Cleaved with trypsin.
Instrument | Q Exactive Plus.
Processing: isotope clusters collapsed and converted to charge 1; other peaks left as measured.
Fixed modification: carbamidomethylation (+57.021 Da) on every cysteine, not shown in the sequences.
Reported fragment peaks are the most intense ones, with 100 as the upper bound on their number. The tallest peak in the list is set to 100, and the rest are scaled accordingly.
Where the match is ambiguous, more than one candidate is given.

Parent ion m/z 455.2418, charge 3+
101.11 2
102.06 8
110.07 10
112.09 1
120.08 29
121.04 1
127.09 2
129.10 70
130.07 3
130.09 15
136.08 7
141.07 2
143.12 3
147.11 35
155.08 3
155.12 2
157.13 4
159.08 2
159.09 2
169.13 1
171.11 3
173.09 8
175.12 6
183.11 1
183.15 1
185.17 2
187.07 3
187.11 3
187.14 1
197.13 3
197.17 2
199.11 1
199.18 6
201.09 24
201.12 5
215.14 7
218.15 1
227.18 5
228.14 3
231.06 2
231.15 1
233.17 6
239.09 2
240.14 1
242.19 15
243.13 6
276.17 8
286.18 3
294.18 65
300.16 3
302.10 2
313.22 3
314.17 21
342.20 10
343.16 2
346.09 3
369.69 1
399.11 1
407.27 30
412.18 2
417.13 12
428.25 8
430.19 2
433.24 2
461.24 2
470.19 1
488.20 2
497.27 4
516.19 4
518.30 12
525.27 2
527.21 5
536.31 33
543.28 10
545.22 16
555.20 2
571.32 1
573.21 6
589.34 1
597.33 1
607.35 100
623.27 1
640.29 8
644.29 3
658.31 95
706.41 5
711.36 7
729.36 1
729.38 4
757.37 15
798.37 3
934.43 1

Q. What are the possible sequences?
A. LKADDDVAEIFK, 99%

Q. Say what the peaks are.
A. 101.11 imm K; 102.06 imm E; 120.08 imm F; 129.10 y1-18; 130.09 y1-17; 143.12 internal VA-28; 147.11 y1; 159.08 internal AD-28; 171.11 internal VA; 173.09 internal AE-28; 187.07 internal AD; 201.09 internal AE; 215.14 internal EI-28; 231.06 internal DD; 242.19 b2; 243.13 internal EI; 276.17 y2-18; 294.18 y2; 300.16 internal VAE; 302.10 internal ADD; 313.22 b3; 314.17 internal AEI; 346.09 internal DDD; 407.27 y3; 417.13 internal ADDD; 428.25 b4; 430.19 internal KADD; 461.24 internal AEIF; 518.30 y4-18; 525.27 b5-18; 536.31 y4; 543.28 b5; 589.34 y5-18; 607.35 y5; 640.29 b6-18; 658.31 b6; 706.41 y6; 729.38 a7; 757.37 b7

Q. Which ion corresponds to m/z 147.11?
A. The peak at m/z 147.11 is assigned to y1, which represents the last residue (K), charge 1+.

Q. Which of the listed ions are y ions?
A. y1, y2, y3, y4, y5 and y6.

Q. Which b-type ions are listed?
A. b2, b3, b4, b5, b6 and b7.

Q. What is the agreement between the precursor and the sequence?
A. +0.3 ppm, based on a calculated m/z of 455.2416.